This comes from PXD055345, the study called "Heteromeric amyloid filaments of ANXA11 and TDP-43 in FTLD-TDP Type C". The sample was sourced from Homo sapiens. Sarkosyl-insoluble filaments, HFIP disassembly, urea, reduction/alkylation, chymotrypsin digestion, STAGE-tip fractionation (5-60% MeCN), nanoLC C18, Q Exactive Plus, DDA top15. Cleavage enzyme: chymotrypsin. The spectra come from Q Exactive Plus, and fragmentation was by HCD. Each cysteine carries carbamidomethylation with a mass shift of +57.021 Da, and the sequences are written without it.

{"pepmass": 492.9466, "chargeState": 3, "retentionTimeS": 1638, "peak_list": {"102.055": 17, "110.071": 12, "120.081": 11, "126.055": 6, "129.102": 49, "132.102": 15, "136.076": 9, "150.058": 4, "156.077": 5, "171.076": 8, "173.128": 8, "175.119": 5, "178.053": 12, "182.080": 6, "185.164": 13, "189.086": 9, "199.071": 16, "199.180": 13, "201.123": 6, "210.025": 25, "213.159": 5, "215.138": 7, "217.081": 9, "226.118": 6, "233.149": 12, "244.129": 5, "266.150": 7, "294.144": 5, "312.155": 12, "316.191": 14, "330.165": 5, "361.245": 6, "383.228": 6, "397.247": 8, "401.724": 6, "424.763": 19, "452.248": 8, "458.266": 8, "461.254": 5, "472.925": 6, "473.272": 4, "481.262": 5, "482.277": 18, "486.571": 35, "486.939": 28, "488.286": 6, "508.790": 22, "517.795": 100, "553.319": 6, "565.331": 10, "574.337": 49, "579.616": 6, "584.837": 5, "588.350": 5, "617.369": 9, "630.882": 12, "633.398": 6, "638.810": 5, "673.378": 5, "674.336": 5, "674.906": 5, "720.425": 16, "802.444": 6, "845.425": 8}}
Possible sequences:
- ESLIADKSGSKKTL (99%)
PTMs: none
Molecular formula: C63H113N17O23
Monoisotopic mass: 1475.8195 Da
Backbone bonds with an ion: 10 of 13
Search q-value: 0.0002
Residues whose order the peaks leave open: E1-S2, G9-K11
Peak identities: 102.055 [a1], 132.102 [y1], 173.128 [internal SL-CO], 189.086 [a2], 199.071 [b2-H2O], 201.123 [internal SL], 215.138 [y2-H2O], 217.081 [b2], 233.149 [y2], 244.129 [internal DK], 312.155 [b3-H2O], 330.165 [b3], 361.245 [y3], 383.228 [y11+++], 424.763 [y8++], 473.272 [y9-H2O++], 482.277 [y9++], 486.939 [precursor-H2O+++], 508.790 [y10-H2O++], 517.795 [y10++], 565.331 [y11-H2O++], 574.337 [y11++], 630.882 [y12++], 633.398 [y6], 720.425 [y7]